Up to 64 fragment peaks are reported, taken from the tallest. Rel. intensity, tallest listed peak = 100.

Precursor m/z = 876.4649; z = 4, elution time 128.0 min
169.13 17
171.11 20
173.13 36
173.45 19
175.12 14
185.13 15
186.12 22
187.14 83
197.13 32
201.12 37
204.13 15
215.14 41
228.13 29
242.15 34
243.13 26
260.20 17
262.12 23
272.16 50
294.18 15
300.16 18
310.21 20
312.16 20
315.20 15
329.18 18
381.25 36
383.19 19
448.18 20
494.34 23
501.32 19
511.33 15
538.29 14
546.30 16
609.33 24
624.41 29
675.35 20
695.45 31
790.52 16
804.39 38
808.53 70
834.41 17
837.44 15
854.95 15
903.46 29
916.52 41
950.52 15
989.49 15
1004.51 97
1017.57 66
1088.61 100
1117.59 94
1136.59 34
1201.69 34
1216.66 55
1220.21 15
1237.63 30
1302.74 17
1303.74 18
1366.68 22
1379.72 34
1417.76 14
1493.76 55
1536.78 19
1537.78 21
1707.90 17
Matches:
* KSVPVIALPTTC(+57.02)GTAAEVTINYVITVEEENRK	fairly confident
Mods: carbamidomethylation on C12 | Elemental formula: C153H256N40O51S | Monoisotopic mass: 3501.8389 Da | Mass error: -2.4 ppm | Cleavages seen: 15 of 31 | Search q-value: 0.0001 | Species: Fusobacterium nucleatum | Order taken from the database: K1-V3, P4-V5, P9-V18, T19-I20, E29-K32
Interpreted peaks:
  546.30 y4
  675.35 y5
  804.39 y6
  903.46 y7
  1004.51 y8
  1117.59 y9
  1216.66 y10
  1379.72 y11
  1493.76 y12
  1707.90 y14
  315.20 b3
  511.33 b5
  624.41 b6
  695.45 b7
  808.53 b8
  1537.78 y28-17^2
  790.52 b8-18
  300.16 internal-PTT
  310.21 internal-PVI
  329.18 internal-TIN
  381.25 internal-PVIA
  494.34 internal-PVIAL

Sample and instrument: Sampled organism(s): Fusobacterium nucleatum subsp. nucleatum ATCC 23726. Digestion of the proteins employed trypsin. Instrument = Orbitrap Fusion; fragmentation = HCD.